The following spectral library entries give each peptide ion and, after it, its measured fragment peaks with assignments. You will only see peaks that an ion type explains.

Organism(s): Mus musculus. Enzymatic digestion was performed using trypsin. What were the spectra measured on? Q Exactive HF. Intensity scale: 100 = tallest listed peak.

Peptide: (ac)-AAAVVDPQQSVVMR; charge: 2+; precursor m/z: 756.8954
157.0974	4	a2
158.0926	5	y1-NH3
167.0818	3	b2-H2O
175.1192	25	y1
185.0923	100	b2
198.1240	3	int(PQ-CO)
226.1188	14	int(PQ)
228.1344	15	a3
256.1293	86	b3
289.1327	3	y2-NH3
306.1593	4	y2
315.1660	3	int(QSV)
354.1773	14	int(PQQ)
355.1976	12	b4
405.2278	5	y3
441.2097	5	int(PQQS)
504.2976	3	y4
540.2783	3	int(PQQSV)
591.3285	5	y5
719.3878	5	y6
847.4448	3	y7
926.4883	3	y8-H2O
927.4717	4	y8-NH3
944.4988	84	y8
1059.5254	5	y9
1158.5939	4	y10
How sure: high, 99%

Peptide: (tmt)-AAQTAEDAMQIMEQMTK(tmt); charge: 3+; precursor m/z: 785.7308
155.0815	4	int(TA-H2O)
173.0922	4	int(TA)
214.1551	6	int(QI-CO)
227.0662	4	int(ED-H2O)
230.1703	100	cleaved tag
242.1497	5	int(QI)
245.0769	6	int(ED)
260.1065	9	int(MQ)
301.2074	16	b1
316.1140	8	int(AED)
372.2438	6	b2
376.2759	66	y1
389.1486	6	int(MEQ)
477.3234	54	y2
500.3040	31	b3
583.3399	7	b4-H2O
601.3513	27	b4
608.3644	34	y3
672.3878	36	b5
719.3947	7	y4-NH3
736.4218	6	y4
801.4304	8	b6
865.4638	14	y5
916.4567	68	b7
987.4942	57	b8
996.5068	16	y6
1118.5316	18	b9
How sure: high, 99%

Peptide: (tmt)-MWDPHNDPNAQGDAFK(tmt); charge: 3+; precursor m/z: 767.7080
120.0811	8	F immonium
200.1031	2	int(AQ)
207.1242	7	int(PH-CO)
212.1030	10	int(PN)
230.1702	65	cleaved tag
235.1189	29	int(PH)
252.1091	4	int(HN)
283.1400	6	int(PNA)
327.1299	2	int(NDP)
333.2156	8	a1
349.1617	6	int(PHN)
361.2105	22	b1
367.1360	12	int(HND)
376.2756	27	y1
464.1888	20	int(DPHN)
519.2955	6	a2
523.3444	13	y2
547.2902	11	b2
563.2529	2	b7++
594.3812	22	y3
662.3168	100	b3
709.4080	4	y4
759.3700	8	b4
877.4607	4	y6-NH3
894.4880	4	y6
896.4282	2	b5
965.5256	4	y7
1176.6125	9	y9
How sure: high, 99%

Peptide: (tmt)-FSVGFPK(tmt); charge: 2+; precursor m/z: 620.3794
120.0811	9	F immonium
159.1132	1	int(SV-CO)
187.1078	1	int(SV)
230.1702	100	cleaved tag
349.2434	10	a1
359.2485	1	y1-NH3
376.2757	36	y1
377.2384	17	b1
436.2754	5	a2
446.2601	3	b2-H2O
464.2708	24	b2
473.3284	57	y2
535.3449	7	a3
545.3285	1	b3-H2O
563.3385	10	b3
677.4183	11	y4
739.4337	16	a5
767.4286	10	b5
776.4875	1	y5
863.5184	6	y6
How sure: fairly high, 95%